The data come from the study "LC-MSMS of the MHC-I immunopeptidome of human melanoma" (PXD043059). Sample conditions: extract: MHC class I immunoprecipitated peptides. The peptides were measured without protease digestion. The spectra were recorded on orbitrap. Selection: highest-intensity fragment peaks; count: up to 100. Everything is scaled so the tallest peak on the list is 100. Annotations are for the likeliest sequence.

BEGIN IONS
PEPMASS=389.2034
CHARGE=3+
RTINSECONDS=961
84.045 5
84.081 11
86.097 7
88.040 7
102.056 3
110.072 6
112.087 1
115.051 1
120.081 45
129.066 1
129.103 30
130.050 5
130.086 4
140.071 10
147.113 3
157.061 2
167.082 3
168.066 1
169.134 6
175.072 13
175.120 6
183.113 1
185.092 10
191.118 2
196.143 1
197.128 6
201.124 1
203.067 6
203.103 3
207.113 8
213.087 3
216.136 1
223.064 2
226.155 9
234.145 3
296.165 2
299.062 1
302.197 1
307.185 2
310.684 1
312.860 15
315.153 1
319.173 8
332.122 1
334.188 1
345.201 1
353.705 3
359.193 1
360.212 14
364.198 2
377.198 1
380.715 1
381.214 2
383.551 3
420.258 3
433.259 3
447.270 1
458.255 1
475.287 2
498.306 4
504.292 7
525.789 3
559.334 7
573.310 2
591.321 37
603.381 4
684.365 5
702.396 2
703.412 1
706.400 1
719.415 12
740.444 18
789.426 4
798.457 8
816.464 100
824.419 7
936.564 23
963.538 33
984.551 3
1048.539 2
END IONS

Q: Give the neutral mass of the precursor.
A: 1164.588 Da, where the mass equals 3 times (m/z − 1.00728).

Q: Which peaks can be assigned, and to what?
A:
ion	m/z
y1 +R	175.120
y3 +SG	319.173
y4 +K	447.270
y5 +G	504.292
y6 +S	591.321
y6(2+)	296.165
y7 +K	719.415
y7(2+)	360.212
y8 +P	816.464
y9 +F	963.538
y10(2+) +S	525.789
b2 +DS	203.067
y6-18	573.310
y7-17	702.396
y8-18	798.457
b3-18	332.122
a1	88.040
a2	175.072
internal-KS	216.136
internal-PK	226.155
internal-PKSGK	498.306
imm(K-17)	84.081
imm(R-17)	112.087
imm(F)	120.081

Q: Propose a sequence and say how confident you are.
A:
- DSFPKSGKSGR (almost certain, 99%)
Further peaks fit a co-eluting peptide: ETPVHKQISK (3+, m/z 389.56): y1 147.113, y2 234.145, y4 475.287, y5 603.381, y6 740.444, y8 936.564